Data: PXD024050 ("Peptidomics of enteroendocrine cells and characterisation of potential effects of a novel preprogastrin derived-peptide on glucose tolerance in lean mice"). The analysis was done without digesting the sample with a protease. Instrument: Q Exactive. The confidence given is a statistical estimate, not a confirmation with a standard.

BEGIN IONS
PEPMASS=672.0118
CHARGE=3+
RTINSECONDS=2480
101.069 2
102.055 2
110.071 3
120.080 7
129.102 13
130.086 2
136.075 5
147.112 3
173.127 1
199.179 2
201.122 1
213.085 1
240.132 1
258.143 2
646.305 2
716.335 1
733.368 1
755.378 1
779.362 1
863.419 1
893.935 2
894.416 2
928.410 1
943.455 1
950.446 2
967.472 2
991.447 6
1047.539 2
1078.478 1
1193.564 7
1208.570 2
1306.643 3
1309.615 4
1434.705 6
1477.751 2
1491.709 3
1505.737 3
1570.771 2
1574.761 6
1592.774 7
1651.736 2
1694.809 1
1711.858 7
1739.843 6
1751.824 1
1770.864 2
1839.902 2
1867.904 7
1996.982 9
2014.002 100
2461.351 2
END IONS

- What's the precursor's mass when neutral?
  With 1.00728 as the proton mass, (m/z − 1.00728) × 3 = 2013.014 Da.

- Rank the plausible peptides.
  RRFGSEFSPELQASFQK (confidence 99%)

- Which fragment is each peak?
  101.069: imm Q, 102.055: imm E, 120.080: imm F, 129.102: y1-H2O, 130.086: y1-NH3, 147.112: y1, 258.143: y2-NH3, 716.335: b6-NH3, 733.368: b6, 863.419: b7-NH3, 950.446: b8-NH3, 967.472: b8, 1047.539: y9, 1193.564: b10, 1306.643: b11, 1434.705: b12, 1477.751: a13, 1505.737: b13, 1574.761: b14-H2O, 1592.774: b14, 1739.843: b15, 1839.902: y16-H2O, 1867.904: b16, 2014.002: p

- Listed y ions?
  y1 and y9.

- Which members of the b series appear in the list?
  b6, b8, b10, b11, b12, b13, b14, b15 and b16.